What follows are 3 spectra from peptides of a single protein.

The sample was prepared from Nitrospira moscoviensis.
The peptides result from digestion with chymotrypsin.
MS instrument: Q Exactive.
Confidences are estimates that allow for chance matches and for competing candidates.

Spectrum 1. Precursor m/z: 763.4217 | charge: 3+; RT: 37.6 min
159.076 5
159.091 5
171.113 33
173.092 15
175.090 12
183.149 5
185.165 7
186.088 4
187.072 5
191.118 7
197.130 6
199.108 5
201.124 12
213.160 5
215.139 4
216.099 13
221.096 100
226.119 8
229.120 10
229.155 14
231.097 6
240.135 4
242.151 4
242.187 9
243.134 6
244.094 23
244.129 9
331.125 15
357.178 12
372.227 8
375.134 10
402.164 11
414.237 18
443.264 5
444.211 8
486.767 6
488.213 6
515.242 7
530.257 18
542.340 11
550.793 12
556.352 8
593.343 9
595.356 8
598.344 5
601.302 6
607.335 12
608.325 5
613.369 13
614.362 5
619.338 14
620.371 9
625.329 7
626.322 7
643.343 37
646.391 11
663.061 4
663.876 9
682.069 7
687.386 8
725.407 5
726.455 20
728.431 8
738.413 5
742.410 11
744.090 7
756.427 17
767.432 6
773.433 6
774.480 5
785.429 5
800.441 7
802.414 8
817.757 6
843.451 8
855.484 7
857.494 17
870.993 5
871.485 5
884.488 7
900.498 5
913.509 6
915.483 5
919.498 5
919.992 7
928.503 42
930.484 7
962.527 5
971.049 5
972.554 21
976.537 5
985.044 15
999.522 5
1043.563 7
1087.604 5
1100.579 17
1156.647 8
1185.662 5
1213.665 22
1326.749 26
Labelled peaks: y2 = 221.10 | b2 = 171.11 | b4 = 414.24 | b6 = 613.37 | b7 = 726.46 | b8 = 857.49 | b9 2+ = 486.77 | b10 = 1100.58 | b10 2+ = 550.79 | b11 = 1213.67 | b11 2+ = 607.34 | b12 = 1326.75 | b12 2+ = 663.88 | b16 2+ = 870.99 | b17 2+ = 928.50 | b18 2+ = 985.04 | b4-NH3 2+ = 199.11 | b6-H2O = 595.36 | b17-H2O 2+ = 919.50 | b17-NH3 2+ = 919.99 | b18-NH3 2+ = 976.54 | a11 = 1185.66 | int(AS) = 159.08 | int(LV-CO) = 185.17 | int(DL-CO) = 201.12 | int(LV) = 213.16 | int(SQ) = 216.10 | int(DL) = 229.12 | int(QI) = 242.15 | int(IK) = 242.19 | int(DQ) = 244.09 | int(KD) = 244.13 | int(SQD) = 331.13 | int(DQI) = 357.18 | int(KDK) = 372.23 | int(MDQ) = 375.13 | int(ASQD) = 402.16 | int(KDKA) = 443.26 | int(SQDL) = 444.21
ID: AVKDKALMDQIIKASQDLVAM, confident, 99%

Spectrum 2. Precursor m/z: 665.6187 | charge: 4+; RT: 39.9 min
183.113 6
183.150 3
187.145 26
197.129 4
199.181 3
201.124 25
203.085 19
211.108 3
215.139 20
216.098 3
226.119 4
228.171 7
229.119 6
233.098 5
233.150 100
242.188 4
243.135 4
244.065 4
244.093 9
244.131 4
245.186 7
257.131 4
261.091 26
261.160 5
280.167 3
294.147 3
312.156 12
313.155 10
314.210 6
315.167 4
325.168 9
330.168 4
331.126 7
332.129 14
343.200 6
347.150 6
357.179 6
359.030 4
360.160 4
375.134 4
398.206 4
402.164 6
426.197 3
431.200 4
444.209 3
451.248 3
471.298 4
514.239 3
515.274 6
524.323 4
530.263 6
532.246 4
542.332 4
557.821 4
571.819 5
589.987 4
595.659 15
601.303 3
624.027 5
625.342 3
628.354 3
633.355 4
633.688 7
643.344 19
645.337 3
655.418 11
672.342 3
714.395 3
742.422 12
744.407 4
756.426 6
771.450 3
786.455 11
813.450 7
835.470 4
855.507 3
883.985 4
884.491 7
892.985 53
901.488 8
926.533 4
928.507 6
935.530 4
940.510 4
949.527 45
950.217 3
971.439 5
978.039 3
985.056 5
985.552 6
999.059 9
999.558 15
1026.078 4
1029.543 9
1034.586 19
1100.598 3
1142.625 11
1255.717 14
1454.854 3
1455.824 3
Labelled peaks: y2 = 233.15 | b2 = 228.17 | b3 = 343.20 | b4 = 471.30 | b5 = 542.33 | b6 = 655.42 | b7 = 786.46 | b8 = 901.49 | b8 2+ = 451.25 | b9 = 1029.54 | b9 2+ = 515.27 | b10 = 1142.63 | b10 2+ = 571.82 | b11 = 1255.72 | b11 2+ = 628.35 | b13 = 1454.85 | b14 2+ = 771.45 | b15 2+ = 835.47 | b16 2+ = 892.99 | b16 3+ = 595.66 | b17 2+ = 949.53 | b17 3+ = 633.36 | b18 2+ = 999.06 | b19 2+ = 1034.59 | y2-H2O = 215.14 | y3-H2O = 314.21 | y6-H2O = 645.34 | y7-H2O = 744.41 | y17-H2O 2+ = 928.51 | b5-H2O = 524.32 | b16-H2O 2+ = 883.99 | b17-H2O 2+ = 940.51 | b19-NH3 2+ = 1026.08 | int(VT-H2O) = 183.11 | int(VT) = 201.12 | int(AM) = 203.09 | int(SQ) = 216.10 | int(DL) = 229.12 | int(ME-CO) = 233.10 | int(IK) = 242.19 | int(DQ) = 244.09 | int(KD) = 244.13 | int(ME) = 261.09 | int(EVT-H2O) = 312.16 | int(DKA) = 315.17 | int(EVT) = 330.17 | int(SQD) = 331.13 | int(AME) = 332.13 | int(DQI) = 357.18 | int(LMD) = 360.16 | int(MDQ) = 375.13 | int(ASQD) = 402.16 | int(ALMD) = 431.20 | int(SQDL) = 444.21 | b17 3+ M+1 = 633.69 | b16-H2O 2+ M+1 = 884.49 | b18 2+ M+1 = 999.56
ID: VKDKALMDQIIKASQDLVAMEVTL, confident, 99%

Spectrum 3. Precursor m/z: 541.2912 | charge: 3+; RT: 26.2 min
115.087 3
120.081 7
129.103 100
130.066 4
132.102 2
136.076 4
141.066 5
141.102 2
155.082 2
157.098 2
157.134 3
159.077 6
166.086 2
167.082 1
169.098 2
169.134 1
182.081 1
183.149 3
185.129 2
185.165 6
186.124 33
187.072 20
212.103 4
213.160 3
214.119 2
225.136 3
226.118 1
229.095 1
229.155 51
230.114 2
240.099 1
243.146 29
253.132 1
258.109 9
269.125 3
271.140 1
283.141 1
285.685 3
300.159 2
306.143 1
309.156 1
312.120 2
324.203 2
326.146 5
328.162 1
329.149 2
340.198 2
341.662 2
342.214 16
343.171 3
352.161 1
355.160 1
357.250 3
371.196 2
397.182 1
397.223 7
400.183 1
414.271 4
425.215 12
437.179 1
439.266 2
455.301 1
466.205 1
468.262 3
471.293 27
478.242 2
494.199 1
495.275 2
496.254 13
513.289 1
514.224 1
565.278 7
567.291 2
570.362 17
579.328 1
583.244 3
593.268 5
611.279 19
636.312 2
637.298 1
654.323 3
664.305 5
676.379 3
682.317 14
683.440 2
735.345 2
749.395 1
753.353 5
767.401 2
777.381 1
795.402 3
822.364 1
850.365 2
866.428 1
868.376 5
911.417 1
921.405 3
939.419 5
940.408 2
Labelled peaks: y1 = 132.10 | y2 = 229.16 | y3 = 357.25 | y4 = 414.27 | y5 = 471.29 | y6 = 570.36 | y6 2+ = 285.69 | y7 = 683.44 | b2 = 187.07 | b3 = 258.11 | b4 = 355.16 | b8 = 583.24 | b9 = 682.32 | b10 = 753.35 | b11 = 868.38 | b12 = 939.42 | y18-NH3 2+ = 767.40 | b3-H2O = 240.10 | b9-H2O = 664.31 | b10-H2O = 735.35 | b11-H2O = 850.37 | b12-H2O = 921.41 | a2 = 159.08 | a3 = 230.11 | a9 = 654.32 | a12 = 911.42 | int(PGG) = 212.10 | int(GGV) = 214.12 | int(APG) = 226.12 | int(GGGG) = 229.10 | int(GGK) = 243.15 | int(PGGG) = 269.13 | int(GGGV) = 271.14 | int(APGG) = 283.14 | int(PGGGG) = 326.15 | int(GGKP) = 340.20 | int(VGGK) = 342.21 | int(ADAI) = 371.20 | int(PGGGGV) = 425.22
ID: ADAPGGGGVADAIVGGKPL, confident, 99%

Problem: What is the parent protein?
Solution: Uncharacterized protein (NITMOv2_4476, A0A0K2GIT2).

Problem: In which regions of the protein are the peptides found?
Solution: ADAPGGGGVADAIVGGKPL (27-45), AVKDKALMDQIIKASQDLVAM (133-153), VKDKALMDQIIKASQDLVAMEVTL (134-157).

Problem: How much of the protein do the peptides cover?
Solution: 44 out of 169 residues (26%).